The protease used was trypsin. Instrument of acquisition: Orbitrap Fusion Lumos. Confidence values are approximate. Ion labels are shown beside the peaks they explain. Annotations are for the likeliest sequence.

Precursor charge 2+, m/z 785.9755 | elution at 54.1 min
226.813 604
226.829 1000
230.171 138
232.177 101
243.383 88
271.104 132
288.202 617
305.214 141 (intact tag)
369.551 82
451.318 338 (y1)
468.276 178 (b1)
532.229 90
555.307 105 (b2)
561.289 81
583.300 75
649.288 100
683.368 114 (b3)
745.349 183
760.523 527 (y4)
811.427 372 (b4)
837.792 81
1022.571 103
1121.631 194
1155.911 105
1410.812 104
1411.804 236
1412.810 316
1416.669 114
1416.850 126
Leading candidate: (+304.21)-YSQQPLVK(+304.21) - high, 95%
Mods: a TMTpro tag on the N-terminus and a TMTpro tag on K8; Chemical formula: C60[13C]14H121N13[15N]4O19; Precursor error: -0.7 ppm; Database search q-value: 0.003; Precursor neutral mass: 1569.936 Da; Order not fixed by the main ion series: P5-V7